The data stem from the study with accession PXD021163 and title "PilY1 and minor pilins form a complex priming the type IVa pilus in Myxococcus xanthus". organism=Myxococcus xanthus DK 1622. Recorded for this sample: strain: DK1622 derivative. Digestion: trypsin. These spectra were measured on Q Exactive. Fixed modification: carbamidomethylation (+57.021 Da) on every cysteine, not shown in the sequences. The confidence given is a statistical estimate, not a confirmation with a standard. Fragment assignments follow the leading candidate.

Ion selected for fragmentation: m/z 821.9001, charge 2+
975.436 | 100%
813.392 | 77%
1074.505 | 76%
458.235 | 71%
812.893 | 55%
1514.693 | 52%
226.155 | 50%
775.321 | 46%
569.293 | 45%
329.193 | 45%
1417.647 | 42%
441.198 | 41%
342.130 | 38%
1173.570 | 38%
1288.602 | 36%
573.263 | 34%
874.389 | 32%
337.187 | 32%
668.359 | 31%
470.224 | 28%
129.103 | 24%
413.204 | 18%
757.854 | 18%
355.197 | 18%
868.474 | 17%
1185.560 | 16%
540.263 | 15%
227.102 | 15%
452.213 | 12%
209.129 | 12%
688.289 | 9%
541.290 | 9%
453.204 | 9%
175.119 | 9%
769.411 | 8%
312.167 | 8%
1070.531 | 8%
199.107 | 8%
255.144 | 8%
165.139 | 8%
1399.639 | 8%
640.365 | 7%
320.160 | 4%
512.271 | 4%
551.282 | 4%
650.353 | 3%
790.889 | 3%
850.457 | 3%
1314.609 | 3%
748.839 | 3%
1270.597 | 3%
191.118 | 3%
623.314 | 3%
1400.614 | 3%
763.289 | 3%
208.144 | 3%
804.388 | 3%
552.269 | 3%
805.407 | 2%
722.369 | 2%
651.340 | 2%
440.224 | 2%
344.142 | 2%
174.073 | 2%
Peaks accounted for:
175.119  y1 +R
329.193  y3 +GP
458.235  y4 +E
573.263  y5 +D
688.289  y6 +D
775.321  y7 +S
874.389  y8 +V
975.436  y9 +T
1074.505  y10 +V
1173.570  y11 +V
1288.602  y12 +D
1417.647  y13 +E
1514.693  y14 +P
757.854  y14^2
226.155  b2 +KP
355.197  b3 +E
470.224  b4 +D
569.293  b5 +V
668.359  b6 +V
769.411  b7 +T
868.474  b8 +V
1070.531  b10 +SD
1185.560  b11 +D
1314.609  b12 +E
255.144  y2-17
312.167  y3-17
440.224  y4-18
1270.597  y12-18
1399.639  y13-18
1400.614  y13-17
748.839  y14-18^2
208.144  b2-18
209.129  b2-17
337.187  b3-18
452.213  b4-18
551.282  b5-18
552.269  b5-17
650.353  b6-18
651.340  b6-17
640.365  a6
812.893  precursor-18^2
813.392  precursor-17^2
199.107  PE-28 internal
227.102  PE internal
342.130  PED internal
441.198  PEDV internal
540.263  PEDVV internal
First choice: KPEDVVTVSDDEGPR
Probability: 99%
Formula: C68H111N19O28 | Theoretical neutral mass: 1641.7846 Da | Explained intensity: 92% | Bonds covered: 13 of 14 | From protein: acetyl-CoA C-acetyltransferase (MXAN_3791, Q1D5V0) | Residues: 209-223 | Measured neutral mass: 1641.786 Da